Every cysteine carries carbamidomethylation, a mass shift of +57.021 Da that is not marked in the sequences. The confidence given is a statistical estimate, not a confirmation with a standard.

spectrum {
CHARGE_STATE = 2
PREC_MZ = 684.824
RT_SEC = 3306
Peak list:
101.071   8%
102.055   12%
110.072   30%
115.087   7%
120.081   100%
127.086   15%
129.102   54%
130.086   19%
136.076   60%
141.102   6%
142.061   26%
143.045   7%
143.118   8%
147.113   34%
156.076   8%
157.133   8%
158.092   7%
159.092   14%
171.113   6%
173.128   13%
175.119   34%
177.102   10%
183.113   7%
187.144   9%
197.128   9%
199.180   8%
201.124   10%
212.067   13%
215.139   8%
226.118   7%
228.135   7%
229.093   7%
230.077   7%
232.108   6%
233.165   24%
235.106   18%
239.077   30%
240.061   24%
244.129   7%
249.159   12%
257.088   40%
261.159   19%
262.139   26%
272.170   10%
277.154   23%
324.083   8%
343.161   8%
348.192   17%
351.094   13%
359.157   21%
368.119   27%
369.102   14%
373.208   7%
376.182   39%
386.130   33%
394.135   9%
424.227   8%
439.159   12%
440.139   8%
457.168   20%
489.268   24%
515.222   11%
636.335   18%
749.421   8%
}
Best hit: [+27.9949]-NNEAYLFINDK - 75%
Peaks accounted for:
120.081  imm F
136.076  imm Y
129.102  y1-H2O
257.088  b2
376.182  y3
147.113  y1
386.130  b3
239.077  b2-H2O
368.119  b3-H2O
262.139  y2
489.268  y4
240.061  b2-NH3
233.165  int LF-CO
277.154  int YL
359.157  y3-NH3
457.168  b4
261.159  int LF
130.086  y1-NH3
235.106  int AY
636.335  y5
348.192  int AYL
369.102  b3-NH3
439.159  b4-H2O
102.055  imm E
249.159  int YL-CO
749.421  y6
440.139  b4-NH3
343.161  int IND
228.135  int IN
244.129  y2-H2O
143.045  b1
229.093  a2
230.077  int ND

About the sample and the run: Cleaved with trypsin. Dissociation method: HCD.